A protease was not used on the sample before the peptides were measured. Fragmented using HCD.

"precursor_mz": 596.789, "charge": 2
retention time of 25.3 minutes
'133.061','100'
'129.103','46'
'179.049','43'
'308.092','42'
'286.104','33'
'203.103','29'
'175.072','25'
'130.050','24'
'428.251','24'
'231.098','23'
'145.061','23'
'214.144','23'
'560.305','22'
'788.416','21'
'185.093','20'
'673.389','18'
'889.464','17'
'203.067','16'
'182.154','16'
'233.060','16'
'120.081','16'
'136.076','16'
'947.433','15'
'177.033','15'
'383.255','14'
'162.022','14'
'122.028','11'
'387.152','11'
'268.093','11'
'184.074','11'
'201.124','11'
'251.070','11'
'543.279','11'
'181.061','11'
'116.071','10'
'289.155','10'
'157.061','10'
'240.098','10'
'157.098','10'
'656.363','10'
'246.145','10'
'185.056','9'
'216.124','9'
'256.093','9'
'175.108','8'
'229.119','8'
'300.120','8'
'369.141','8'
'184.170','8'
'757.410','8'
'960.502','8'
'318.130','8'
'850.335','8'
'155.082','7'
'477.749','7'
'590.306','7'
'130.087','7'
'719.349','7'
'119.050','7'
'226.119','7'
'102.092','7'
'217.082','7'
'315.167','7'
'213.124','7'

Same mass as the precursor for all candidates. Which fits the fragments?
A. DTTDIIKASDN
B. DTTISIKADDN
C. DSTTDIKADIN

C
The b and y ions that match come to 3 for A, 3 for B and 8 for C.

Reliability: 0.99
Peak identities: 133.061 y1; 175.072 a2; 185.056 b2-H2O; 203.067 b2; 229.119 y2-NH3; 246.145 y2; 286.104 b3-H2O; 300.120 TTD-H2O internal; 315.167 KAD internal; 318.130 TTD internal; 387.152 b4-H2O; 428.251 DIKA internal; 543.279 y5-NH3; 560.305 y5; 656.363 y6-NH3; 673.389 y6; 788.416 y7; 889.464 y8; 947.433 b9